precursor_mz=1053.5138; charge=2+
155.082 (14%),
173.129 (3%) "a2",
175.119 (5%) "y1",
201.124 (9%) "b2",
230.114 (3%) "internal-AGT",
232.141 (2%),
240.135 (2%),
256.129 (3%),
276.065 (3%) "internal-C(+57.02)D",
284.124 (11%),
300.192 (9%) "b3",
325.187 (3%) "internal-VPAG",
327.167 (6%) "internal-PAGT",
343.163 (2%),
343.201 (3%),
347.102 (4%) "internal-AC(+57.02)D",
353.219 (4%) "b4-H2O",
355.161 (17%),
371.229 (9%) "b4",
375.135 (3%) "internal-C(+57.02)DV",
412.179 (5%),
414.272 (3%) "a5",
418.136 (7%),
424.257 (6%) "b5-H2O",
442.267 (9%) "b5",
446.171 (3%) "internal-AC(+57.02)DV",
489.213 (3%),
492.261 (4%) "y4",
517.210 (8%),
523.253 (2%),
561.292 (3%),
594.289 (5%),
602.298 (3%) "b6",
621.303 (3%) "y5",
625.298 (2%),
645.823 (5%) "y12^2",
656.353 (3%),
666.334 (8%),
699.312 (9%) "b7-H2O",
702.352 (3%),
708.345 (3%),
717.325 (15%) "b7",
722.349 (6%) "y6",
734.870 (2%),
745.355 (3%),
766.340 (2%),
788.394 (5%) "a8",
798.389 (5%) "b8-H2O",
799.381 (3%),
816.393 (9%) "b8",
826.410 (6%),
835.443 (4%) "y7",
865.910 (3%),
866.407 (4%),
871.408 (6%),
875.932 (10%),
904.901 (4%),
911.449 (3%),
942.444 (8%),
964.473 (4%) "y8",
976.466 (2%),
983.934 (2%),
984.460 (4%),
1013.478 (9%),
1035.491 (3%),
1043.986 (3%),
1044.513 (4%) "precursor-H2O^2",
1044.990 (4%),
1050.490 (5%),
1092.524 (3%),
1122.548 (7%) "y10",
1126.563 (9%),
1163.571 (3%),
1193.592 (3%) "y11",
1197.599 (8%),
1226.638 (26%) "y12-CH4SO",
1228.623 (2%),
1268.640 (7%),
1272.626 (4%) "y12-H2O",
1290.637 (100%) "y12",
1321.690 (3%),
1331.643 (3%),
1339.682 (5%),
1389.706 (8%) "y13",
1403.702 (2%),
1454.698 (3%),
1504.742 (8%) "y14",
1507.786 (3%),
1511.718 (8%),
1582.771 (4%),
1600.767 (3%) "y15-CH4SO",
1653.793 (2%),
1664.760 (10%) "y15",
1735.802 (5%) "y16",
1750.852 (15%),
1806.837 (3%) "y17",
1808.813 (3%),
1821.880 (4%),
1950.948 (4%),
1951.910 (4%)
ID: SLVAAC(+57.02)DVPAGTEITEAM(+15.99)VR
Confidence: 0.99
Chemical formula: C87H148N24O32S2
Precursor mass error: -0.1 ppm
Matched intensity: 54%
Backbone bonds with an ion: 15 of 19
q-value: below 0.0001
Precursor neutral mass: 2105.013 Da
Residues the ladder does not order: S1-L2, G11-T12, A17-V19

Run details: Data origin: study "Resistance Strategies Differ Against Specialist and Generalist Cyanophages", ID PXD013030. Digestion protease: trypsin. Acquired on Q Exactive with HCD.